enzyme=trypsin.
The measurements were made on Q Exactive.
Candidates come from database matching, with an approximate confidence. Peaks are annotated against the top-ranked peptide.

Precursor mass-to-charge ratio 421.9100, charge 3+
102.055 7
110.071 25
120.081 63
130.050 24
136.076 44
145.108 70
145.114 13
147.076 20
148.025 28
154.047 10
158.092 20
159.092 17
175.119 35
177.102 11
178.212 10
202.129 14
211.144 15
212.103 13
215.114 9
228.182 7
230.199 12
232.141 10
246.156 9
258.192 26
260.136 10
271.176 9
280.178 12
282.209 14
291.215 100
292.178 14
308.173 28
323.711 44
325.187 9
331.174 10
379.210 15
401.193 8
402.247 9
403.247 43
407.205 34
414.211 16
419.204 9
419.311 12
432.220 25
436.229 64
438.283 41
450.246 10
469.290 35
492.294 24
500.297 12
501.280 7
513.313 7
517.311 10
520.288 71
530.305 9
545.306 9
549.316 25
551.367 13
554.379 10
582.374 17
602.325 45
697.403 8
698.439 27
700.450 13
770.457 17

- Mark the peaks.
  175.119 = y1, 232.141 = y2, 379.210 = y3, 436.229 = y4, 549.316 = y5, 202.129 = b1, 331.174 = b2, 432.220 = b3, 545.306 = b4, 602.325 = b5, 158.092 = y1-NH3, 215.114 = y2-NH3, 419.204 = y4-NH3, 414.211 = b3-H2O, 697.403 = b6-H2O, 517.311 = a4, 102.055 = imm(E), 120.081 = imm(F), 145.108 = cleaved tag

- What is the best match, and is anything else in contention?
  #1 [iTRAQ4plex]-GETLGLIGFGR (prob. 0.99)

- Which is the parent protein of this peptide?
  C-terminal-binding protein 2 (Ctbp2, P56546), residues 180 to 190.

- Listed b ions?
  b1, b2, b3, b4 and b5.

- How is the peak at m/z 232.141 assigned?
  The ion observed at m/z 232.141 is y2. It represents the last 2 residues (GR), charge 1+.

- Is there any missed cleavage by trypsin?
  No site was missed.